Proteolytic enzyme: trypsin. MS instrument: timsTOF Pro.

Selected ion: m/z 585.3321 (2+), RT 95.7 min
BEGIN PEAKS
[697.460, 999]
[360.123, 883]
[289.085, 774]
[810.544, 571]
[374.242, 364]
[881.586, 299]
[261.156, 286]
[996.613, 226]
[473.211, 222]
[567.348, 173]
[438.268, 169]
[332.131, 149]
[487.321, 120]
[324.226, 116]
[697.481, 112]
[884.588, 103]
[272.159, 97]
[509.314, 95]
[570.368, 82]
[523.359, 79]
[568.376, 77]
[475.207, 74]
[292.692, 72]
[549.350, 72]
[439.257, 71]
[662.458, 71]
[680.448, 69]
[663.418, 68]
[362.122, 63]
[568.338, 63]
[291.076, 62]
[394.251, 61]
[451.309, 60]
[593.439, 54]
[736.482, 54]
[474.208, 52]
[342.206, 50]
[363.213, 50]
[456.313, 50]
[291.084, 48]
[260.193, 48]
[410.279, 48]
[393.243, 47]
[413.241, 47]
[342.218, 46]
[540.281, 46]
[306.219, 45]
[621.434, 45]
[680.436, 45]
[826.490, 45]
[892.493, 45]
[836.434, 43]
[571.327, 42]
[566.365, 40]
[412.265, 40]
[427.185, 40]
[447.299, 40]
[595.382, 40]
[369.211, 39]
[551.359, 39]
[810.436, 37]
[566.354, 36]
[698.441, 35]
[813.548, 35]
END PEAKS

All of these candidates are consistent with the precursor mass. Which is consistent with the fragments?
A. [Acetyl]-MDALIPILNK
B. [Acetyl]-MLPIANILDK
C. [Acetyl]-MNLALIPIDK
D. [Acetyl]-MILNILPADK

[Acetyl]-MDALIPILNK, option A.

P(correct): 99%
Interpreted peaks: 261.156 -> y2 +NK | 374.242 -> y3 +L | 487.321 -> y4 +I | 292.692 -> y5++ +P | 697.460 -> y6 +I | 810.544 -> y7 +L | 881.586 -> y8 +A | 996.613 -> y9 +D | 289.085 -> b2 +[Acetyl]-MD | 360.123 -> b3 +A | 473.211 -> b4 +L | 567.348 -> y5-NH3 | 680.436 -> y6-NH3 | 332.131 -> a3 | 324.226 -> int. LIP | 413.241 -> int. DALI | 438.268 -> int. PILN